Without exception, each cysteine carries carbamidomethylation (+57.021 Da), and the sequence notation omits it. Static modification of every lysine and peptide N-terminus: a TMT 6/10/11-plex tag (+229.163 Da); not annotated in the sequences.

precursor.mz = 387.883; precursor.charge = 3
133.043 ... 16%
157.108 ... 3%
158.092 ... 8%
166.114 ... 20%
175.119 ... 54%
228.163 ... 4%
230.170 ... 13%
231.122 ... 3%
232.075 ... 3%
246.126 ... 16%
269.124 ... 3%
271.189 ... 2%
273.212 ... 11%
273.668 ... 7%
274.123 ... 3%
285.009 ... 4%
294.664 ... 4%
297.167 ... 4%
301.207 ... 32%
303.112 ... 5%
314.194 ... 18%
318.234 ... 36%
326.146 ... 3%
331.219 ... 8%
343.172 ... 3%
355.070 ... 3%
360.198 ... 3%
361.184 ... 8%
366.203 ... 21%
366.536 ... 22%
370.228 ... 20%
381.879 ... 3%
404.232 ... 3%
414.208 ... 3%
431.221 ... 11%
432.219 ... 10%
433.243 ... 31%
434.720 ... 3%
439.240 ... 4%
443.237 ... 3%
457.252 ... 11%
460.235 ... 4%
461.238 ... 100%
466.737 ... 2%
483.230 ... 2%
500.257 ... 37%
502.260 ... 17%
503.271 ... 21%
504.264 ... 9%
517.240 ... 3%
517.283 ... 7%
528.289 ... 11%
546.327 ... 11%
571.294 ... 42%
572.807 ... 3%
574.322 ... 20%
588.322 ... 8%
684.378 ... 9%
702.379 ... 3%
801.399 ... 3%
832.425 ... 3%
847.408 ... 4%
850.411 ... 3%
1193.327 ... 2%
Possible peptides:
1. ACIHYLR | 0.50
2. ASWAREGR | 0.25
The fragments do not clearly separate these candidates.
Observed mass: 1160.627 Da
Ions assigned under the best match:
175.119 → y1 +R
588.322 → y4 +HYL
294.664 → y4++
431.221 → y6++ +CI
301.207 → b1 +A
461.238 → b2 +C
574.322 → b3 +I
157.108 → y1-H2O
158.092 → y1-NH3
571.294 → y4-NH3
684.378 → y5-NH3
273.212 → a1
433.243 → a2
546.327 → a3
381.879 → p-H2O+++
246.126 → int. CI-CO
274.123 → int. CI
133.043 → Imm-C(cam)
230.170 → whole tag

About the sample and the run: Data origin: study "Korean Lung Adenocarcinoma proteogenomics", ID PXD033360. The sample derives from Homo sapiens. The sample: material: lung tissue; clinical group: never-smoker lung adenocarcinoma without EGFR or ALK alteration; extract: tryptic peptides, high-pH reversed-phase fraction, global proteome; fraction: 12. Protein digestion was performed with trypsin. Instrument used: Q Exactive. Fragmentation used: HCD.